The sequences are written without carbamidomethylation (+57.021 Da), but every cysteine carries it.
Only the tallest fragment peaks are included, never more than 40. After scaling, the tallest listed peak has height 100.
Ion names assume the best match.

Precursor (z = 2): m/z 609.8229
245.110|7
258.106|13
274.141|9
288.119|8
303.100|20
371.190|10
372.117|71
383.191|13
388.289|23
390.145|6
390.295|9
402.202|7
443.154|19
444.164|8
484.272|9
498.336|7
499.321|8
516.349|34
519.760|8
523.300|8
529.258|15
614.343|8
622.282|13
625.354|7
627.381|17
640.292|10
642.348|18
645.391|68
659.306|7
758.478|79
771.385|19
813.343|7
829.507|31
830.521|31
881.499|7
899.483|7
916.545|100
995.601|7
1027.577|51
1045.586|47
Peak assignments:
388.289: y3
516.349: y4
645.391: y5
758.478: y6
829.507: y7
916.545: y8
1045.586: y9
523.300: y9++
303.100: b2
498.336: y4-H2O
499.321: y4-NH3
627.381: y5-H2O
1027.577: y9-H2O
372.117: b3-H2O
443.154: b4-H2O
813.343: b7-H2O
258.106: internal EQ
288.119: internal ESA
371.190: internal LEQ
484.272: internal LEQL
Suggested sequence: (+42.01)-MESALEQLKK (0.99)
Molecular formula: C52H91N13O18S | Theoretical neutral mass: 1217.6326 Da | Precursor mass error: -1.1 ppm | Explained intensity: 75% | Observed mass: 1217.631 Da | Order not fixed by the main ion series: L8-K10

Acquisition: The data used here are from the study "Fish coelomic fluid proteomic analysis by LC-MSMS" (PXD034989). Digestion: trypsin. Run on timsTOF Pro.